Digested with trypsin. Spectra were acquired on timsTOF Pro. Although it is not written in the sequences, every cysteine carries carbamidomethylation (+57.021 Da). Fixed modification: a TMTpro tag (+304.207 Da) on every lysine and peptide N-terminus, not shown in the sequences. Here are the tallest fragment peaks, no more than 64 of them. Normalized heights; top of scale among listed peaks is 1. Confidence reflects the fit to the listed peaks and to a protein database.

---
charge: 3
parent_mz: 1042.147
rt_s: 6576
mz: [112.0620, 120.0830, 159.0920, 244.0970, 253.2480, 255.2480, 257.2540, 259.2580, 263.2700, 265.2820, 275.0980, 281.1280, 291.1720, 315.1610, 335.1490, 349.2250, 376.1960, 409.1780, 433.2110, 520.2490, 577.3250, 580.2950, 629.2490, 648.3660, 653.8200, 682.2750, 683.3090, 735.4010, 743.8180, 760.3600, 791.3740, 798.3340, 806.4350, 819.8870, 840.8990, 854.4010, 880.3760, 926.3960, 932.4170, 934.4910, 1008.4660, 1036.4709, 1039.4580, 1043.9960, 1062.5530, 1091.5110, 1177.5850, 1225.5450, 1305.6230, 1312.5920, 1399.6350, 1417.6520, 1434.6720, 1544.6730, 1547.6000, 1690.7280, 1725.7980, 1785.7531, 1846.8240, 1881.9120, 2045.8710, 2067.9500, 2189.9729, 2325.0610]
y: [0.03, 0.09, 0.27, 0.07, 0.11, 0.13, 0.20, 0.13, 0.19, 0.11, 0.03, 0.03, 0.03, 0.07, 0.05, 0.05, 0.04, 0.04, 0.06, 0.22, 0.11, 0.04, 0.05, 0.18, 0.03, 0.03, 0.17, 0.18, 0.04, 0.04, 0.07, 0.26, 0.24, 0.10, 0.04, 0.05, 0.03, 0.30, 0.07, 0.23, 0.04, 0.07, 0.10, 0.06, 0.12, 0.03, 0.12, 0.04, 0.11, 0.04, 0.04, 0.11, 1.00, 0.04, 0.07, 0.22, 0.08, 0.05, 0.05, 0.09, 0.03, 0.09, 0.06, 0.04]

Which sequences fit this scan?
GSQASAQQDQEFGSSSWLQDYSGGGSR (prob. 99%)

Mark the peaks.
[(376.1960, "y4"), (433.2110, "y5"), (520.2490, "y6"), (683.3090, "y7"), (798.3340, "y8"), (926.3960, "y9"), (1225.5450, "y11"), (1312.5920, "y12"), (1399.6350, "y13"), (743.8180, "y14^2+"), (1690.7280, "y16"), (577.3250, "b3"), (648.3660, "b4"), (735.4010, "b5"), (806.4350, "b6"), (934.4910, "b7"), (1062.5530, "b8"), (1177.5850, "b9"), (1305.6230, "b10"), (1434.6720, "b11"), (1725.7980, "b14"), (2045.8710, "y19-NH3"), (1417.6520, "b11-NH3"), (2067.9500, "b17-H2O"), (1036.4709, "precursor-NH3^3+"), (120.0830, "F immonium"), (159.0920, "W immonium")]